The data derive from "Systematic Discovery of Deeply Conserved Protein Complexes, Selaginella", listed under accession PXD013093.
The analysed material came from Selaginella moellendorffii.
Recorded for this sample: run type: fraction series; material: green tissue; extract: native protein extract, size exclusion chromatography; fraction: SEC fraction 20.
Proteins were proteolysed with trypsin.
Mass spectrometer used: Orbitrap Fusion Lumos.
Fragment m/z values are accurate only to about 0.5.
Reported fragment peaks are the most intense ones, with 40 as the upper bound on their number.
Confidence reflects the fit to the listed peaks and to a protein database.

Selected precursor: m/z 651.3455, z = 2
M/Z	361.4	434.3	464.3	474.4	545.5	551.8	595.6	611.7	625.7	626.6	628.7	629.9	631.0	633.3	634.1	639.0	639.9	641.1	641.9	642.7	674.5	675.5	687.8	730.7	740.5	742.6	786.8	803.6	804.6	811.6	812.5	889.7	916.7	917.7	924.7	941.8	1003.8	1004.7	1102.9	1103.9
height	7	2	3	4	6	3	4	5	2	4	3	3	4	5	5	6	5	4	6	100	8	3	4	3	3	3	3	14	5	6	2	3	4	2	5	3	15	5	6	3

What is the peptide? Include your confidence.
QAVSLEEALWR (prob. 99%)

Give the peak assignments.
361.4 -> y2+, 474.4 -> y3+, 545.5 -> y4+, 642.7 -> parent-H2O++, 674.5 -> y5+, 675.5 -> y5+ iso1, 740.5 -> b7-NH3+, 803.6 -> y6+, 804.6 -> y6+ iso1, 811.6 -> b8-NH3+, 812.5 -> b8-NH3+ iso1, 916.7 -> y7+, 917.7 -> y7+ iso1, 924.7 -> b9-NH3+, 941.8 -> b9+, 1003.8 -> y8+, 1004.7 -> y8+ iso1, 1102.9 -> y9+, 1103.9 -> y9+ iso1

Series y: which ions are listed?
y2, y3, y4, y5, y6, y7, y8 and y9.

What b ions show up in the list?
b9.